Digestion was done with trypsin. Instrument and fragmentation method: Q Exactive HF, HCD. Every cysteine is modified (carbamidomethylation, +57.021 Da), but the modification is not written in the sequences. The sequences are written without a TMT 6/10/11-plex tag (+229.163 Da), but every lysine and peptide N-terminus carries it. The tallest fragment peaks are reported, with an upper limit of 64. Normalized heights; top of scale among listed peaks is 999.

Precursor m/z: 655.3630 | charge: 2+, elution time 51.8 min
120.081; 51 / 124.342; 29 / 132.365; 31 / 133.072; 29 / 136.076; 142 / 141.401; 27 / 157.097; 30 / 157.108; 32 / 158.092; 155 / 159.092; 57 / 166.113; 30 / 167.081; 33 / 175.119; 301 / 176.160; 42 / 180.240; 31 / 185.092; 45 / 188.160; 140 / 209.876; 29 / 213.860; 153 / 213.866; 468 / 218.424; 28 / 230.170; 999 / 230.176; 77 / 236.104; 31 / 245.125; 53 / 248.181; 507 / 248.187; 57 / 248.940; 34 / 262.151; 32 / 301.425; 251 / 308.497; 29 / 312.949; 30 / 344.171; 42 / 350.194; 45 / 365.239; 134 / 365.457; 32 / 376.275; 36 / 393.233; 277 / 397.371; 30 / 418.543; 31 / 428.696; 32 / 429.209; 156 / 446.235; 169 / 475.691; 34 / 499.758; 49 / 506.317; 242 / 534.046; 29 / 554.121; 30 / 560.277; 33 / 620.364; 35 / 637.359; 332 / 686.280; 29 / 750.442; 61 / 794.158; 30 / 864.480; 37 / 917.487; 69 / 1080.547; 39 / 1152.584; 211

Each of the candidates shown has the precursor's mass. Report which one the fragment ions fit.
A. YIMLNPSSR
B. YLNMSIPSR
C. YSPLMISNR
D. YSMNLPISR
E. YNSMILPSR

Candidate A: YIMLNPSSR. Matched b and y ion counts: 10 for A, 6 for B, 3 for C, 4 for D and 4 for E.

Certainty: secure, 99%
Peaks accounted for:
| m/z | ion |
|---|---|
| 175.119 | y1 |
| 262.151 | y2 |
| 446.235 | y4 |
| 560.277 | y5 |
| 917.487 | y8 |
| 393.233 | b1 |
| 506.317 | b2 |
| 637.359 | b3 |
| 750.442 | b4 |
| 864.480 | b5 |
| 157.108 | y1-H2O |
| 158.092 | y1-NH3 |
| 245.125 | y2-NH3 |
| 429.209 | y4-NH3 |
| 365.239 | a1 |
| 136.076 | imm Y |
| 230.170 | whole tag |